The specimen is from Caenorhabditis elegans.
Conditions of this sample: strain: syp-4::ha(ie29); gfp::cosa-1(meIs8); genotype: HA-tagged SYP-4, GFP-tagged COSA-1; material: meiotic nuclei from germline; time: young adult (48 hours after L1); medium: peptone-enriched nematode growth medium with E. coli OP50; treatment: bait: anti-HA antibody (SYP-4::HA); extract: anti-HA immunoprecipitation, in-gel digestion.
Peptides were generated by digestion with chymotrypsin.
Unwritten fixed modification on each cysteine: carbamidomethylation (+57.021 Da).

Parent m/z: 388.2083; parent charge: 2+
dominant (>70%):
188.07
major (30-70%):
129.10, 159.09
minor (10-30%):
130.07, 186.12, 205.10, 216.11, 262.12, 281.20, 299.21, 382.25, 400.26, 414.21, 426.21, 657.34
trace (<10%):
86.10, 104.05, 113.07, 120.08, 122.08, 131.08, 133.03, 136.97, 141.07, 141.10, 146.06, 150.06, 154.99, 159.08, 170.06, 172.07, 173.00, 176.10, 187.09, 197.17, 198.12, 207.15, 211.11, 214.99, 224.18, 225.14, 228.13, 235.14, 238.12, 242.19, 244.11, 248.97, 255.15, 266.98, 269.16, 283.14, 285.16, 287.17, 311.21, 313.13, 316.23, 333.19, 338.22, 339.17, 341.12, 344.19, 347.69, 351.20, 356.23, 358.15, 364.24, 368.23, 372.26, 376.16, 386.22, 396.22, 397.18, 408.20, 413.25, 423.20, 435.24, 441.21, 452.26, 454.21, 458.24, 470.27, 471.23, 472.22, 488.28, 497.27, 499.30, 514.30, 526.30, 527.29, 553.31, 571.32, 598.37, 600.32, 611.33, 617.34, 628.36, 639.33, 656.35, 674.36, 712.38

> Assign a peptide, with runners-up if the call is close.
TGKLNGW - near certain, 99%

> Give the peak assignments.
86.10 -> Imm-L/I, 131.08 -> a2, 141.07 -> b2-H2O, 159.08 -> b2, 159.09 -> Imm-W, 187.09 -> y1-H2O, 205.10 -> y1, 244.11 -> y2-H2O, 262.12 -> y2, 269.16 -> b3-H2O, 285.16 -> int(LNG), 287.17 -> b3, 299.21 -> int(GKL), 356.23 -> int(KLN), 358.15 -> y3-H2O, 372.26 -> a4, 376.16 -> y3, 382.25 -> b4-H2O, 400.26 -> b4, 413.25 -> int(GKLN), 471.23 -> y4-H2O, 472.22 -> y4-NH3, 497.27 -> b5-NH3, 514.30 -> b5, 553.31 -> b6-H2O, 571.32 -> b6, 600.32 -> y5-NH3, 617.34 -> y5, 657.34 -> y6-NH3, 674.36 -> y6

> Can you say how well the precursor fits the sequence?
Calculated m/z: 388.2085; error: -0.5 ppm.

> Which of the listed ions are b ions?
b2, b3, b4, b5 and b6.

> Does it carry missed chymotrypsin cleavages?
1 skipped, after L4.

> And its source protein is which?
Probable aconitate hydratase, mitochondrial (aco-2, P34455), residues 232 to 238.